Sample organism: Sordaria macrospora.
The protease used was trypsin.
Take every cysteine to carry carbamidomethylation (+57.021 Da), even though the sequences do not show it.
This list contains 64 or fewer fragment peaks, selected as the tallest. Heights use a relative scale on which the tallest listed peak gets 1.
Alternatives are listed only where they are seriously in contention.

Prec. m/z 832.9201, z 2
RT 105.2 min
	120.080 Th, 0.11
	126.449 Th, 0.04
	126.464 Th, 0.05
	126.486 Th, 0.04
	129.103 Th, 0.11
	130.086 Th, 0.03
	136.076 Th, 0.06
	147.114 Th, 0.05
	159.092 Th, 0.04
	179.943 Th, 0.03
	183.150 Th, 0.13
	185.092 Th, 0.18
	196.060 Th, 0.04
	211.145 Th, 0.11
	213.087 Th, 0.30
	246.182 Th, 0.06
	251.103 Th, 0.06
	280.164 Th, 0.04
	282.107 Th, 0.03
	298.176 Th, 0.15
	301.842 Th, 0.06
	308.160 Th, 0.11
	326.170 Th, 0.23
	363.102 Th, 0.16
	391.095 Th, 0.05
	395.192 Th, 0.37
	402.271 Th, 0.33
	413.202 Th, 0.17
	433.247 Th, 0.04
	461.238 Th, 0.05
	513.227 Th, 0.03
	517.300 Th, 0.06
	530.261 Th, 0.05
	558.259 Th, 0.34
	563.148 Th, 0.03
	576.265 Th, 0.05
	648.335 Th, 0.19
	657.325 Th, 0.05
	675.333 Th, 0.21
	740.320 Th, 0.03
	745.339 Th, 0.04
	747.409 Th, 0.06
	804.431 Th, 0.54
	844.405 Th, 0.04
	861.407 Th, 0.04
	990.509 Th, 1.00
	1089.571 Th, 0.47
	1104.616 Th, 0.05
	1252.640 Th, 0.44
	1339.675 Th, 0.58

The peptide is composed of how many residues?
Residues: 15.

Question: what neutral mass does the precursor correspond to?
Neutral mass = 2 × (m/z − 1.00728) = 1663.826 Da.

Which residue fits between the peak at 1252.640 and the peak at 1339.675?
gap=87.035; residue=serine (S); residue mass=87.032

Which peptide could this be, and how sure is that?
DPISYVWGVMDGVVK
How sure: 99%

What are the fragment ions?
129.103 (y1-H2O); 130.086 (y1-NH3); 136.076 (immonium Y); 147.114 (y1); 159.092 (immonium W); 183.150 (int PI-CO); 185.092 (a2); 211.145 (int PI); 213.087 (b2); 246.182 (y2); 251.103 (int SY); 298.176 (a3); 308.160 (b3-H2O); 326.170 (b3); 395.192 (b4-H2O); 402.271 (y4); 413.202 (b4); 461.238 (int PISY); 517.300 (y5); 558.259 (b5-H2O); 576.265 (b5); 648.335 (y6); 657.325 (b6-H2O); 675.333 (b6); 747.409 (y7); 804.431 (y8); 861.407 (b7); 990.509 (y9); 1089.571 (y10); 1252.640 (y11); 1339.675 (y12)

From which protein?
Phenol 2-monooxygenase (SMACR_06784, A0A8S8ZNQ0), residues 199 to 213.